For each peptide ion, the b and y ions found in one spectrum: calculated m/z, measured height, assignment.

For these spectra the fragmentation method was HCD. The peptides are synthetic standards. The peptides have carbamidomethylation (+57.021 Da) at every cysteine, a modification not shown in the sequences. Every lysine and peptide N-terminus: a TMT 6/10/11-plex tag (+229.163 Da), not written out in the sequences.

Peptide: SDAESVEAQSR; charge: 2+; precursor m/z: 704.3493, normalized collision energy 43
175.119 <670> = y(1)
262.151 <260> = y(2)
317.202 <220> = b(1)
390.210 <90> = y(3)
432.229 <1000> = b(2)
461.247 <800> = y(4)
503.266 <320> = b(3)
590.289 <100> = y(5)
632.309 <680> = b(4)
689.358 <150> = y(6)
719.341 <970> = b(5)
776.390 <360> = y(7)
818.409 <400> = b(6)
905.432 <80> = y(8)
947.452 <500> = b(7)
976.469 <610> = y(9)
1018.489 <170> = b(8)
1091.496 <120> = y(10)
1146.548 <30> = b(9)
1233.580 <110> = b(10)

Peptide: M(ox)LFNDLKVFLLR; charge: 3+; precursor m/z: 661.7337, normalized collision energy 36
175.119 <450> = y(1)
288.203 <40> = y(2)
377.206 <50> = b(1)
401.287 <20> = y(3)
490.290 <30> = b(2)
502.845 <40> = y(6)++
548.355 <60> = y(4)
559.387 <1000> = y(7)++
616.900 <30> = y(8)++
647.424 <60> = y(5)
668.889 <110> = b(7)++
673.922 <60> = y(9)++
718.423 <90> = b(8)++
747.456 <130> = y(10)++
791.957 <100> = b(9)++
803.998 <200> = y(11)++
848.499 <90> = b(10)++
866.428 <90> = b(5)
905.041 <50> = b(11)++
1004.682 <30> = y(6)
1117.766 <20> = y(7)
1232.793 <20> = y(8)
1336.770 <10> = b(7)
1346.836 <20> = y(9)
1493.904 <10> = y(10)
1606.988 <50> = y(11)

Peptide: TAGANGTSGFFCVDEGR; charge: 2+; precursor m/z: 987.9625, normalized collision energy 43
175.119 <380> = y(1)
232.140 <600> = y(2)
331.218 <470> = b(1)
361.183 <1000> = y(3)
402.255 <260> = b(2)
459.276 <320> = b(3)
476.210 <90> = y(4)
530.314 <170> = b(4)
575.278 <50> = y(5)
644.357 <120> = b(5)
701.378 <80> = b(6)
735.309 <50> = y(6)
802.426 <50> = b(7)
882.377 <40> = y(7)
889.458 <40> = b(8)
946.479 <120> = b(9)
1029.446 <10> = y(8)
1086.467 <30> = y(9)
1093.548 <50> = b(10)
1173.499 <30> = y(10)
1240.616 <10> = b(11)
1331.568 <20> = y(12)